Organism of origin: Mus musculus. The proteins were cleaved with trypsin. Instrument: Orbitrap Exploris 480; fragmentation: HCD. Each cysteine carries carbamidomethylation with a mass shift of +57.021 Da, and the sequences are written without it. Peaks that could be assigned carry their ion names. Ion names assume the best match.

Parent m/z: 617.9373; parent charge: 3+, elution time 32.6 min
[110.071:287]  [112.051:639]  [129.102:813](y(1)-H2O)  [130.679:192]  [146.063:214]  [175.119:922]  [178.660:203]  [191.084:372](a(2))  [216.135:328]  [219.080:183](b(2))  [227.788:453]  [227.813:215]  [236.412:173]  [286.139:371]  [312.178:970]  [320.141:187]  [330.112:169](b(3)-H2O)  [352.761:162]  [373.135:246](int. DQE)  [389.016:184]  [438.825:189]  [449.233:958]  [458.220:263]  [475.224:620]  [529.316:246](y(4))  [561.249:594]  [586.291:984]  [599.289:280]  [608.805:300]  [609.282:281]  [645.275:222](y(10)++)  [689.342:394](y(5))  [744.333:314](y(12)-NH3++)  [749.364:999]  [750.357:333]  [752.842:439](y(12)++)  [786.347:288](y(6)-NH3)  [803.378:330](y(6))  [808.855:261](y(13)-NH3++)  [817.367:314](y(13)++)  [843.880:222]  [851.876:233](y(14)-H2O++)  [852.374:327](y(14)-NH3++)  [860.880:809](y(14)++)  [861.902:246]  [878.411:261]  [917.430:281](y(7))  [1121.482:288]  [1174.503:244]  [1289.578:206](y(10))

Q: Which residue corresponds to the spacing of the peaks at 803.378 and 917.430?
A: Taking the difference yields 114.052, in agreement with asparagine (N), residue mass 114.043.

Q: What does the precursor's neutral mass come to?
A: 1850.790 Da, found by subtracting 1.00728 from the m/z and multiplying the difference by 3.

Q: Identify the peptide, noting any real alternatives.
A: MSESKDQENNCERPK [99%]

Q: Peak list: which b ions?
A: b2.